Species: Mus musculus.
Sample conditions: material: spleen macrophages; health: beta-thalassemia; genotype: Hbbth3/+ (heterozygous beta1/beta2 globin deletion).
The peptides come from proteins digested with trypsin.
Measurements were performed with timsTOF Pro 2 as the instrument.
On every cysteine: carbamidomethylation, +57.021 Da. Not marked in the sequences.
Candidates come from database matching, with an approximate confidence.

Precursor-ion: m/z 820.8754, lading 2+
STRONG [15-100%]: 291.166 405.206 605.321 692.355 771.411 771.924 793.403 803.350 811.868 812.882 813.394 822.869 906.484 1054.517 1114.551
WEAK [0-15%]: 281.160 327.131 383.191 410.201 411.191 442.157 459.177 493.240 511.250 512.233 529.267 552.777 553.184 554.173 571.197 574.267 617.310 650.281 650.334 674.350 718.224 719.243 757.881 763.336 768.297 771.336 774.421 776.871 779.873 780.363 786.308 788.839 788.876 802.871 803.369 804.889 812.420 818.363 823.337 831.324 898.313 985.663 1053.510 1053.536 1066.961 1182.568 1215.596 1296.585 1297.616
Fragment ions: 291.166 [y3+ +GSK]; 405.206 [y4+ +N]; 605.321 [y6+ +TV]; 692.355 [y7+ +S]; 793.403 [y8+ +T]; 906.484 [y9+ +L]; 1053.536 [y10+ +M(ox)]; 1182.568 [y11+ +E]; 1296.585 [y12+ +N]; 459.177 [b4+]; 674.350 [y7-H2O+]; 327.131 [b3-H2O+]; 442.157 [b4-NH3+]; 571.197 [b5-NH3+]; 718.224 [b6-NH3+]; 831.324 [b7-NH3+]; 788.876 [parent-CH4SO++]; 811.868 [parent-H2O++]
Candidate peptides:
#1 QSENEM(ox)LTSTVNGSK, 0.99
Mods: oxidation on M6 | Chemical formula: C64H109N19O29S | Error: +0.2 ppm | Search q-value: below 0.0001 | Observed mass: 1639.736 Da | Residues the ladder does not order: Q1-E3, T10-V11, G13-K15